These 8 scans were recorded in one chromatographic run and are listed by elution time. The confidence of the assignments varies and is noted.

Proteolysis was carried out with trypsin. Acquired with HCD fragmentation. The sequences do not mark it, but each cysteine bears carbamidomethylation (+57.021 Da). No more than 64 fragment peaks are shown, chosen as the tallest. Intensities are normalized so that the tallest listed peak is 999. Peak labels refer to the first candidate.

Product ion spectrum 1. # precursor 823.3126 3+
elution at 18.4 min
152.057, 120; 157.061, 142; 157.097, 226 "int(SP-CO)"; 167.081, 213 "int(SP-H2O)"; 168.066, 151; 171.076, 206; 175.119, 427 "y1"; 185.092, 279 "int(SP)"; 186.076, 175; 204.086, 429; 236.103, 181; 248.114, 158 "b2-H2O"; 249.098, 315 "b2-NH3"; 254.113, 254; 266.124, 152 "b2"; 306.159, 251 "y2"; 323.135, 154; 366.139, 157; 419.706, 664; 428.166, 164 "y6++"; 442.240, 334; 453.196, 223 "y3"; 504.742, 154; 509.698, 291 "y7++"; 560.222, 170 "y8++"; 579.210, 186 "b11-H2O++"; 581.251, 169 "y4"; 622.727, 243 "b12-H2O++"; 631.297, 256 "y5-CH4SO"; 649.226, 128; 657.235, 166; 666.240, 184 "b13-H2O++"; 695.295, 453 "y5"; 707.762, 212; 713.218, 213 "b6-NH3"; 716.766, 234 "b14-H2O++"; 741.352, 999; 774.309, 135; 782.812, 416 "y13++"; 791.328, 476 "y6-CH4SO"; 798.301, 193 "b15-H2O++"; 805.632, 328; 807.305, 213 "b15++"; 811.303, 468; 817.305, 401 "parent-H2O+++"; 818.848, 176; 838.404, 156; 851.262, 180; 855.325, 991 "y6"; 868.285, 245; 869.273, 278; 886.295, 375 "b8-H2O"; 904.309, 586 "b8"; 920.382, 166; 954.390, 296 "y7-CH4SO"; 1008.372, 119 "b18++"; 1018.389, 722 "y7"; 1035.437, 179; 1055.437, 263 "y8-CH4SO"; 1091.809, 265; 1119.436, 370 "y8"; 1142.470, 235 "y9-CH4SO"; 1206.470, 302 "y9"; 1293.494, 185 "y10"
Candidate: QHM[+15.9949]DSDSSPSSSSTYCNQM[+15.9949]MR (confidence 0.80) or QHM[+15.9949]DSDSSPSSSSTYCNQMM[+15.9949]R (confidence 0.20)
Neutral mass: 2466.916 Da

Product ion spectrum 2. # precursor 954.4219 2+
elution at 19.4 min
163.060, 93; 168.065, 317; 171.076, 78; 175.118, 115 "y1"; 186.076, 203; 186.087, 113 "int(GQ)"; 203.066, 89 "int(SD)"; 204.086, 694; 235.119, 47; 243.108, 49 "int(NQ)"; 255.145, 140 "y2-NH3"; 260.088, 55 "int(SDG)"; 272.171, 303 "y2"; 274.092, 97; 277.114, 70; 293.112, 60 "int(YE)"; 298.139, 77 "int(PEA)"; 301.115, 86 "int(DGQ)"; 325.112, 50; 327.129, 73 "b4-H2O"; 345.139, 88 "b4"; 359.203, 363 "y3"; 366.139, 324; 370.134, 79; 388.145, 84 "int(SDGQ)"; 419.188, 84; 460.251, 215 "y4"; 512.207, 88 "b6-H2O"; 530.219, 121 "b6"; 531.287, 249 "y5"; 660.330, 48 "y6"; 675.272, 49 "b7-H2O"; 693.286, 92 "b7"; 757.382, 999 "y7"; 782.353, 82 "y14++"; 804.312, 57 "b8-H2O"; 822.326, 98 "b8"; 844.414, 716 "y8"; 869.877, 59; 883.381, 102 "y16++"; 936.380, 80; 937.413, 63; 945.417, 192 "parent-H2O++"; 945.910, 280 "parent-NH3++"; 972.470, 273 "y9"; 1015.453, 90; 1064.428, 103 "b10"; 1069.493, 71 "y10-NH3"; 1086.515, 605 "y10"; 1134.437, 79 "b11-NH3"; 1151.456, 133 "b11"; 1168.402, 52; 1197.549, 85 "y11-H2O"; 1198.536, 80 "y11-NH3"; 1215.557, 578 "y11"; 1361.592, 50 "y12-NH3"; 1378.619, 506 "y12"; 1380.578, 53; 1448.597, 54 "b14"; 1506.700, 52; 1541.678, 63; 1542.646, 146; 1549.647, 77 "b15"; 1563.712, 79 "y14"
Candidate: AASDGQYENQSPEATSPR (confidence 0.99)
Modifications: none | Elemental formula: C77H118N24O33 | Theoretical neutral mass: 1906.8293 Da | Mass error: -0.0 ppm | Matched intensity: 74% | Neutral mass: 1906.829 Da

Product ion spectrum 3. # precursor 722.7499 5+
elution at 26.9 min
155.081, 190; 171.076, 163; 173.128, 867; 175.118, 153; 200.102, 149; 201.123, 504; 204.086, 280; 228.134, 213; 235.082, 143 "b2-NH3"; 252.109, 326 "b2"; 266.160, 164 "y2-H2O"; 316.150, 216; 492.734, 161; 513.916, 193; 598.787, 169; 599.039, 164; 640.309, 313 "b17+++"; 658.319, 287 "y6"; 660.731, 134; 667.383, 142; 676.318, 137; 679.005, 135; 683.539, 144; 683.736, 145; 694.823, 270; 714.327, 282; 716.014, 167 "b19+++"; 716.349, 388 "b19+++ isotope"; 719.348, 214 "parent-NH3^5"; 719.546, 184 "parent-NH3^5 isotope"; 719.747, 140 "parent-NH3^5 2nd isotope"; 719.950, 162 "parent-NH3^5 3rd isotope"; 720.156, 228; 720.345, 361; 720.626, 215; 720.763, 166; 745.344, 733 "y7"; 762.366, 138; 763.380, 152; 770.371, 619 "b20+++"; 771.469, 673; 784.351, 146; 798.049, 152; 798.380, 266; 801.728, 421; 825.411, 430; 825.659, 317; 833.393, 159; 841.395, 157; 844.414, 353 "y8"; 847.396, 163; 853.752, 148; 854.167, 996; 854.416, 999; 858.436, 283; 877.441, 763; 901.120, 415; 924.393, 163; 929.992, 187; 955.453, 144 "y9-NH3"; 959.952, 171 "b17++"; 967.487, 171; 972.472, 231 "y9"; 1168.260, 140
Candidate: NHAMKPINDNKEPLNSDVQYTEVQVSSAESHK (confidence 0.90)
Modifications: none | Elemental formula: C152H241N45O55S | Theoretical neutral mass: 3608.7165 Da | Mass error: -0.9 ppm | Matched intensity: 26% | Neutral mass: 3608.713 Da

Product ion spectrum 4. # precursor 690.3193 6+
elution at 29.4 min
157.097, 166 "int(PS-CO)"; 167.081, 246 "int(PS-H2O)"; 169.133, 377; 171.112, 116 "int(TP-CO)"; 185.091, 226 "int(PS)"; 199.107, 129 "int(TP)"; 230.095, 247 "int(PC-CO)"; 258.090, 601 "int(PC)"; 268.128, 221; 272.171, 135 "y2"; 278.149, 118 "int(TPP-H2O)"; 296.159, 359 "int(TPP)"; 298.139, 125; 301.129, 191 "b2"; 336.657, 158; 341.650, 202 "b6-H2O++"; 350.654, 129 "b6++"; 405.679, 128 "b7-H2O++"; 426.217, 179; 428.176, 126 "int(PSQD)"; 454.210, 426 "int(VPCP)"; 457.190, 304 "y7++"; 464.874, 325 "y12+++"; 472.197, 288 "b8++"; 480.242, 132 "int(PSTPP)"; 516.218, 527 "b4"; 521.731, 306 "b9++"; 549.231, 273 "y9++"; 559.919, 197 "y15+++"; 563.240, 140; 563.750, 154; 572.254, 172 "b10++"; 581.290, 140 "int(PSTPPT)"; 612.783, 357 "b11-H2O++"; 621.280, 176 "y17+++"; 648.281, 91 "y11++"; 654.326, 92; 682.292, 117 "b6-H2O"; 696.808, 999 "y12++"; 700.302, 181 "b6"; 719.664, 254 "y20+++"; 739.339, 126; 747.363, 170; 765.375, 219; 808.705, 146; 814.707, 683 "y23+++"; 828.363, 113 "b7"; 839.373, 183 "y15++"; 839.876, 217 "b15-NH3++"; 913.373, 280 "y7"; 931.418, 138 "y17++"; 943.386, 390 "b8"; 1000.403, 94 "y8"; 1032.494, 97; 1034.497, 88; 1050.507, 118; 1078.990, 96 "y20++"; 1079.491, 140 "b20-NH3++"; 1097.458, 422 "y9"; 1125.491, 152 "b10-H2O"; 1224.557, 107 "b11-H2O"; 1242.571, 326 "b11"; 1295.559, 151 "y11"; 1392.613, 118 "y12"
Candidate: HYTNPSQDVTVPCPVPSTPPTPSPSTPPTPSPSCCHPR (confidence 0.90)
Modifications: only the fixed ones | Elemental formula: C177H270N50O59S3 | Theoretical neutral mass: 4135.8826 Da | Mass error: -2.5 ppm | Matched intensity: 83% | Neutral mass: 4135.872 Da

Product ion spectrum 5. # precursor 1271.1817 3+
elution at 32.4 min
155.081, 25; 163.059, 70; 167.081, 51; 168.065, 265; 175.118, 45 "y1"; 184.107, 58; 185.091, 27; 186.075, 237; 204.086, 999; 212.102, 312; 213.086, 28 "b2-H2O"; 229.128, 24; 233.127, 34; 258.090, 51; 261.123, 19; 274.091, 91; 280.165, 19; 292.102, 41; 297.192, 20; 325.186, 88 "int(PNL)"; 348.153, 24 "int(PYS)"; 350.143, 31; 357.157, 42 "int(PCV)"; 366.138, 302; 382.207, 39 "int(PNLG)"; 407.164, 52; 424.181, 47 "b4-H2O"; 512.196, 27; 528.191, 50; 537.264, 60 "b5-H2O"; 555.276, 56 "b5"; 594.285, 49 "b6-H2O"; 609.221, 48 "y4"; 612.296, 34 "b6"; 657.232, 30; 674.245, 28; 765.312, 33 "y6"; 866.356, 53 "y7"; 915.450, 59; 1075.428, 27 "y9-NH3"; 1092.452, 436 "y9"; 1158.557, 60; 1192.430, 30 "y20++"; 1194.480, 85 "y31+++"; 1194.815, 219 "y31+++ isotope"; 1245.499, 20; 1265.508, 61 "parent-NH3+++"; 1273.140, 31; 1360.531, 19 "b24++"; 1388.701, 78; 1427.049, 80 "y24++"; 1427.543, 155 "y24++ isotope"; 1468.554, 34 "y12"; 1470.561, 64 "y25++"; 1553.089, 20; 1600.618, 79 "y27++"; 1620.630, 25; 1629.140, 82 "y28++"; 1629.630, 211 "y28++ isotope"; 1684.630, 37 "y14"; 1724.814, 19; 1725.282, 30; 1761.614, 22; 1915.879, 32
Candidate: ETPNLGPYSPCVLCACNGHSETCDPETGVCNCR (confidence 0.90)
Modifications: only the fixed ones | Elemental formula: C151H235N47O57S6 | Theoretical neutral mass: 3810.5259 Da | Mass error: -0.7 ppm | Matched intensity: 41% | Neutral mass: 3810.523 Da

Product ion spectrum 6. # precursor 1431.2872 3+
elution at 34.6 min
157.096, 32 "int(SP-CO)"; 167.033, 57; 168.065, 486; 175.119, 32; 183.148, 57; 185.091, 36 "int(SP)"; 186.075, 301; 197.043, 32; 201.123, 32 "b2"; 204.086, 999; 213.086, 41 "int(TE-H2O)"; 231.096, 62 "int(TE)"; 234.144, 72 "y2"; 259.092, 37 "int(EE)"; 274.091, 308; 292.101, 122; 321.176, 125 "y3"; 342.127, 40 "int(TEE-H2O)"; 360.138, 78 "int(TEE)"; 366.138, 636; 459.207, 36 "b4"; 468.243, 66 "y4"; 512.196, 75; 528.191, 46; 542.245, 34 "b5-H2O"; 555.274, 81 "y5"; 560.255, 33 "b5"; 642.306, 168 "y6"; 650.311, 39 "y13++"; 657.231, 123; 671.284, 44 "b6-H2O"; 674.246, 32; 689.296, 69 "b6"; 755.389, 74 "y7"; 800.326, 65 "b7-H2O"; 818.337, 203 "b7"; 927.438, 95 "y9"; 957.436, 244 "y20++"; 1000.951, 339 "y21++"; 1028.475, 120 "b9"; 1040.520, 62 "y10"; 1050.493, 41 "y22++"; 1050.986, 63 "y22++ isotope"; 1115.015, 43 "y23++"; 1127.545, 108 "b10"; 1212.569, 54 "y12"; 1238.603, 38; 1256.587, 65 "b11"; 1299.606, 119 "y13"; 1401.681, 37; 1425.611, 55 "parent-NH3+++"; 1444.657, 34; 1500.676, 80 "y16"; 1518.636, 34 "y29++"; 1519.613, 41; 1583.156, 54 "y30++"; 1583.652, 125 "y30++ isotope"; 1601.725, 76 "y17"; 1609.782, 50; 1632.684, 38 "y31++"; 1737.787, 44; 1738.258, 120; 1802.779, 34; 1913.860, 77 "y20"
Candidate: VTEETEEPIVECQECETEVSPSQTGGSSGDLGDISSFSSK (confidence 0.99)
Modifications: only the fixed ones | Elemental formula: C174H275N45O77S2 | Theoretical neutral mass: 4290.8428 Da | Mass error: -0.7 ppm | Matched intensity: 48% | Neutral mass: 4290.840 Da

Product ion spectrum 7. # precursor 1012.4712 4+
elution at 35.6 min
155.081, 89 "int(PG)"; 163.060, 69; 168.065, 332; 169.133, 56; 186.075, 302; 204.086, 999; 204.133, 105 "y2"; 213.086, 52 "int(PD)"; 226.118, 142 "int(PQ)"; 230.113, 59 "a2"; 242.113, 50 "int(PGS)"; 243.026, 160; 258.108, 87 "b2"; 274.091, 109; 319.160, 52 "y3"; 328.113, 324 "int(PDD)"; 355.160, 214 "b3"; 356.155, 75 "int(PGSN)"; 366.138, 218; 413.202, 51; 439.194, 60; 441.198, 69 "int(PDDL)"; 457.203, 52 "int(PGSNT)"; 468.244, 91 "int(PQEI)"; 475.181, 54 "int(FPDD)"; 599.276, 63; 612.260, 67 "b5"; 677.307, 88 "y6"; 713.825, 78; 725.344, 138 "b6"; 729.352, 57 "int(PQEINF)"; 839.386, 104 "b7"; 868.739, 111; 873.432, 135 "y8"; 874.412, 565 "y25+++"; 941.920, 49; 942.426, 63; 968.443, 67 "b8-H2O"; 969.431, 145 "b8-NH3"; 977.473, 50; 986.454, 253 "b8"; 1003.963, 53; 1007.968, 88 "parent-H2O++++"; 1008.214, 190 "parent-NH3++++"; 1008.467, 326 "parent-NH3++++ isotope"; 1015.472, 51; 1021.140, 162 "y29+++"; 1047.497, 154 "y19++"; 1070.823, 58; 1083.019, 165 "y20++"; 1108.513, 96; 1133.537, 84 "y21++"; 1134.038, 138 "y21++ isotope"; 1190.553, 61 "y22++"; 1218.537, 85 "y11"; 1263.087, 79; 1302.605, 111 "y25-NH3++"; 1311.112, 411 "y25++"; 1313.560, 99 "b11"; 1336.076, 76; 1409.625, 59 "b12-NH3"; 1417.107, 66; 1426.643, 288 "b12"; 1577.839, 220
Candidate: QEPQEINFPDDLPGSNTAAPVQETLHGCQPVTQEDGK (confidence 0.90)
Modifications: only the fixed ones | Elemental formula: C171H264N48O64S | Theoretical neutral mass: 4045.8600 Da | Mass error: -1.1 ppm | Matched intensity: 62% | Neutral mass: 4045.856 Da

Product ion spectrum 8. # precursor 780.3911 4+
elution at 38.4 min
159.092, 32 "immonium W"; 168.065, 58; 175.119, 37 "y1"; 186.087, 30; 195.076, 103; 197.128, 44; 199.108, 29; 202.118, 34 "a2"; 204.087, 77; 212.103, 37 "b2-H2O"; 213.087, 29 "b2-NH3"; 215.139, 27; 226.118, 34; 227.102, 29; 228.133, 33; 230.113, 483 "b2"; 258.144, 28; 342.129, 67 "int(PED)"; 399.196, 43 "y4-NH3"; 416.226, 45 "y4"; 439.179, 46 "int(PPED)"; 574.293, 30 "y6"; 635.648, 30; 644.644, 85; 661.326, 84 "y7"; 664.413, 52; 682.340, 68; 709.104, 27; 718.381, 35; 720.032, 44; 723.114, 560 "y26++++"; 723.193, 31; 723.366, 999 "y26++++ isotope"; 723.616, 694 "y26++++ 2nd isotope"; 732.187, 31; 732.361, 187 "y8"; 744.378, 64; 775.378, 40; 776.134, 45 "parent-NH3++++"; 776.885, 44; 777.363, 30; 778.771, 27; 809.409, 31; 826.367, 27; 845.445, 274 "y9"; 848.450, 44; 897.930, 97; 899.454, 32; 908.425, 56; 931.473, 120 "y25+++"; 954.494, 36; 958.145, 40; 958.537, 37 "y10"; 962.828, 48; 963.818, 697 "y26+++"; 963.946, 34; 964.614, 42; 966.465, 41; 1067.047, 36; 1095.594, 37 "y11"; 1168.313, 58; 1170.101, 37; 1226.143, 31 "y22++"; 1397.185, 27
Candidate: TQPPEDISCIAWNRQVQHILASASPSGR (confidence 0.90)
Modifications: only the fixed ones | Elemental formula: C133H212N42O43S | Theoretical neutral mass: 3117.5414 Da | Mass error: -2.0 ppm | Matched intensity: 72% | Neutral mass: 3117.535 Da